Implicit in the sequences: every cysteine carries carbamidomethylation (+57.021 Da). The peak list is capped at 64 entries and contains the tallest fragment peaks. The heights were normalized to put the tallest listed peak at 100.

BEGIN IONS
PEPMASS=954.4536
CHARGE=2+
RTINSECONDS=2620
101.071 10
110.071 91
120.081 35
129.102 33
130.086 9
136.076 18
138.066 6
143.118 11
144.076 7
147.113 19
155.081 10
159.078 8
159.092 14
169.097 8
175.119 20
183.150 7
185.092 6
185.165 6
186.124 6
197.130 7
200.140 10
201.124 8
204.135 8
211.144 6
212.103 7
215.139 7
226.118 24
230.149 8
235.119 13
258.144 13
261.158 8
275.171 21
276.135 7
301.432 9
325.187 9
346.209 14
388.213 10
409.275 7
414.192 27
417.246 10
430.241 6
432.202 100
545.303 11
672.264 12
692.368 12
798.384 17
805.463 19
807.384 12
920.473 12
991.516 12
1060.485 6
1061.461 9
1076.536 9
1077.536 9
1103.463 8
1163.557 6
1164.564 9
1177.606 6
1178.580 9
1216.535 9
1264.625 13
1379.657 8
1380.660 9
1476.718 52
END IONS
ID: FFHPDSWADLFQAAGAK (secure, 99%)
Mods: none
Calculated mass: 1906.9002 Da
Order not shown by the fragments: G15-A16
Explained peaks: 101.07 is immonium Q | 110.07 is immonium H | 120.08 is immonium F | 129.10 is y1-H2O | 130.09 is y1-NH3 | 147.11 is y1 | 159.09 is immonium W | 200.14 is y2-H2O | 201.12 is y2-NH3 | 235.12 is HP internal | 258.14 is y3-NH3 | 261.16 is LF internal | 275.17 is y3 | 276.14 is FQ internal | 346.21 is y4 | 414.19 is b3-H2O | 417.25 is y5 | 432.20 is b3 | 545.30 is y6 | 672.26 is PDSWAD internal | 692.37 is y7 | 798.38 is y15-H2O^2 | 805.46 is y8 | 807.38 is y15^2 | 920.47 is y9 | 991.52 is y10 | 1103.46 is b9 | 1177.61 is y11 | 1216.54 is b10 | 1264.63 is y12 | 1379.66 is y13 | 1380.66 is y13+i | 1476.72 is y14

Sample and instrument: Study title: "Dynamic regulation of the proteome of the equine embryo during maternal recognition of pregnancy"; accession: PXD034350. Taxonomy: Equus caballus. Sample details: material: embryo (conceptus). The protease used was trypsin. The peptide ions were fragmented by HCD; the mass spectrometer was Q Exactive HF.